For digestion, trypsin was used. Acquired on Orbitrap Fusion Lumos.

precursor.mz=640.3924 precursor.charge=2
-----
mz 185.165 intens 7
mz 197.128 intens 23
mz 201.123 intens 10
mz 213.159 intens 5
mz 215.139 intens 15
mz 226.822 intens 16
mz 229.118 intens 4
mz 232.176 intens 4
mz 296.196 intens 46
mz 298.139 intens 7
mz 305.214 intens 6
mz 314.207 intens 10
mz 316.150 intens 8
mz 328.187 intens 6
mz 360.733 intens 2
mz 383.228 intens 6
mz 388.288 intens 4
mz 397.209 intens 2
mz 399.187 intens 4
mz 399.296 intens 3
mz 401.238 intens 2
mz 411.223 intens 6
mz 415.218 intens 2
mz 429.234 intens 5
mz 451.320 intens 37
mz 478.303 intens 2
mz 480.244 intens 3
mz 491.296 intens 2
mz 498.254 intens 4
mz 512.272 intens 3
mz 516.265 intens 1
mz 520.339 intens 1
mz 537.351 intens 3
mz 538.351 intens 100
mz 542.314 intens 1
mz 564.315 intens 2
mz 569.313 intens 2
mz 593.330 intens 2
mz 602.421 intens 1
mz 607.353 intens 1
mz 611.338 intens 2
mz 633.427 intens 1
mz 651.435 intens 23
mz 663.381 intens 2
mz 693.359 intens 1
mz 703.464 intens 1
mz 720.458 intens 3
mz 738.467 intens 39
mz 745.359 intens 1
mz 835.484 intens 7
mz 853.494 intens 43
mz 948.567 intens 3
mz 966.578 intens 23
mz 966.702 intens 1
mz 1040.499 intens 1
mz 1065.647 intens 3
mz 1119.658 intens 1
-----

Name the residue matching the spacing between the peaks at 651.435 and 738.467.
A gap of 87.032 fits serine (S), residue mass 87.032.

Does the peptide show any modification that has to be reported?
Yes, the peptide has a TMTpro tag on K9.

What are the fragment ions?
* 451.320 = y1
* 538.351 = y2
* 651.435 = y3
* 738.467 = y4
* 853.494 = y5
* 966.578 = y6
* 1065.647 = y7
* 215.139 = b2
* 314.207 = b3
* 542.314 = b5
* 520.339 = y2-H2O
* 633.427 = y3-H2O
* 720.458 = y4-H2O
* 360.733 = y4-H2O++
* 835.484 = y5-H2O
* 948.567 = y6-H2O
* 197.128 = b2-H2O
* 296.196 = b3-H2O
* 611.338 = b6-H2O
* 185.165 = VL-CO internal
* 201.123 = TV internal
* 213.159 = VL internal
* 229.118 = LD internal
* 298.139 = LDS-H2O internal
* 316.150 = LDS internal
* 328.187 = VLD internal
* 415.218 = VLDS internal
* 429.234 = TVLD internal
* 305.214 = tag ion

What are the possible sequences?
LTVLDSLSK[TMTpro] (confidence 99%)

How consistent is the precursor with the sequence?
Taking 640.3933 as the calculated m/z, the error equals -1.3 ppm.

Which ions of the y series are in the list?
y1, y2, y3, y4, y5, y6 and y7.

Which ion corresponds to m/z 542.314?
It is b5 at m/z 542.314: the first 5 residues (LTVLD), charge 1+.

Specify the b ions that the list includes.
b2, b3 and b5.